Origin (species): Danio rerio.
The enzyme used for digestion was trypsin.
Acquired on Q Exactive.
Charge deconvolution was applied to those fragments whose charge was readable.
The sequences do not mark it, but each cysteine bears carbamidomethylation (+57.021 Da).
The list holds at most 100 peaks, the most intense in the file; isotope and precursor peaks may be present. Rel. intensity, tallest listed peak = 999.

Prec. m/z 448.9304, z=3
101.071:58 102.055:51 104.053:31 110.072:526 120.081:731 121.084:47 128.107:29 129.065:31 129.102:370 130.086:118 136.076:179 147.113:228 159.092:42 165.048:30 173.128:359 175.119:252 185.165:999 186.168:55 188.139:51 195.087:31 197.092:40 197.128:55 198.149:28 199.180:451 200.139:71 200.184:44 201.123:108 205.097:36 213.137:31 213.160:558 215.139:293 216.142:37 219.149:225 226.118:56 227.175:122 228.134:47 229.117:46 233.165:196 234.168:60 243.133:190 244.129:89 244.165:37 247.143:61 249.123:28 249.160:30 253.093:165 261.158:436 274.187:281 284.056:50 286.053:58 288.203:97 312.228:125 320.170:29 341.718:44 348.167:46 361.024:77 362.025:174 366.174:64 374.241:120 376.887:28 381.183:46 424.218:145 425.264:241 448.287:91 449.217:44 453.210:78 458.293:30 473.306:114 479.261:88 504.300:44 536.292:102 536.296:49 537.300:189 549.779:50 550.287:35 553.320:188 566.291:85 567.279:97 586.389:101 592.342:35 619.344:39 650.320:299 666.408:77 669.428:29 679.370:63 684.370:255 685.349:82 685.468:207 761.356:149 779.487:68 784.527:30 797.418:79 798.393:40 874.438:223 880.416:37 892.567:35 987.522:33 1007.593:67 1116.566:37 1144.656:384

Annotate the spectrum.
101.071 immonium Q | 110.072 immonium H | 173.128 a2+ | 175.119 y1+ | 201.123 b2+ | 213.137 y3++ | 288.203 y2+ | 320.170 b3-H2O+ | 366.174 int IHD | 425.264 y3+ | 453.210 b4+ | 479.261 int IHDL | 504.300 y8++ | 536.292 y4-NH3+ | 553.320 y4+ | 566.291 b5+ | 666.408 y5+ | 679.370 b6+ | 779.487 y6+ | 892.567 y7+ | 1007.593 y8+ | 1144.656 y9+

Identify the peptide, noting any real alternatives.
SIHDLLLQHIR [0.99]

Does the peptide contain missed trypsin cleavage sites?
No missed sites.

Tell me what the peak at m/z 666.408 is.
The ion at m/z 666.408 is y5+, corresponding to the last 5 residues (LQHIR), charge 1+.

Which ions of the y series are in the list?
y1, y2, y3, y4, y5, y6, y7, y8 and y9.